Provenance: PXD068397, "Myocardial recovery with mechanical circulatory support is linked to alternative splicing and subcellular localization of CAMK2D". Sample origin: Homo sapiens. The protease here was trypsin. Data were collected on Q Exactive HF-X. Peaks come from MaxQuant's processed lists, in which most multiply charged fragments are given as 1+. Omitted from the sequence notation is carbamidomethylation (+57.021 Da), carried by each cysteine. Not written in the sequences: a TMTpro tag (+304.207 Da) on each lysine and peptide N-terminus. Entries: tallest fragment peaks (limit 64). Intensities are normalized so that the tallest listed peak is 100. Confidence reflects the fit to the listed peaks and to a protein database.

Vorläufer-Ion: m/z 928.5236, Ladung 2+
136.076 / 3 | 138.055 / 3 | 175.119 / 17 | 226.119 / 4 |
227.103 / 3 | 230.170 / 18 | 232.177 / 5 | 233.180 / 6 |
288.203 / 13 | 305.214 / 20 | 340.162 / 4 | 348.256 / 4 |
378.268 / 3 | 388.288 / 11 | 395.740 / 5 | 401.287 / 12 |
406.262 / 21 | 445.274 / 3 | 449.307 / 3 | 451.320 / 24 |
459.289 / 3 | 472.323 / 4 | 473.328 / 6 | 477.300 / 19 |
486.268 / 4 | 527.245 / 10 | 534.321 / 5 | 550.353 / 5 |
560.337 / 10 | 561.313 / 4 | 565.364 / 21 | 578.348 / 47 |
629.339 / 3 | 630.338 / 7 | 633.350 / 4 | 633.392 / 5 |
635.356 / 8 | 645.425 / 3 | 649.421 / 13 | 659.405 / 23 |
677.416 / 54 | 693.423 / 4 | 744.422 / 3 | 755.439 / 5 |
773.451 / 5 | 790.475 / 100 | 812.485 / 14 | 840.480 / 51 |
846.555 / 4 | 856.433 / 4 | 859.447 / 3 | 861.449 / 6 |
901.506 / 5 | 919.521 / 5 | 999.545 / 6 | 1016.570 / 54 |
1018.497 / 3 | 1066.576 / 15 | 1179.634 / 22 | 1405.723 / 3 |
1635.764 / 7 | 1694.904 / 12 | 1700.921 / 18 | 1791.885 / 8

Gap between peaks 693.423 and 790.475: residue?
Spacing 97.052 -> proline (P), residue mass 97.053.

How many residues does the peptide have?
11 amino acid residues.

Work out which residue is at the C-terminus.
Lysine, i.e. K.

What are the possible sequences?
TATVYPEPQNK [very high]

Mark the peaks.
451.32 [y1]; 565.36 [y2]; 693.42 [y3]; 790.48 [y4]; 919.52 [y5]; 1016.57 [y6]; 1179.63 [y7]; 406.26 [b1]; 477.30 [b2]; 578.35 [b3]; 677.42 [b4]; 840.48 [b5]; 1066.58 [b7]; 1405.72 [b10]; 773.45 [y4-NH3]; 901.51 [y5-H2O]; 999.55 [y6-NH3]; 459.29 [b2-H2O]; 560.34 [b3-H2O]; 659.41 [b4-H2O]; 378.27 [a1]; 449.31 [a2]; 550.35 [a3]; 649.42 [a4]; 812.49 [a5]; 226.12 [int PQ]; 227.10 [int PE]; 340.16 [int PQN]; 136.08 [immonium Y]; 305.21 [tag ion]

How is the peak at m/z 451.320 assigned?
The ion y1 accounts for m/z 451.320: the last residue (K), charge 1+.

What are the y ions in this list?
y1, y2, y3, y4, y5, y6 and y7.

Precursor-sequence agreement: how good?
Against the calculated m/z of 928.5241, the error is -0.5 ppm.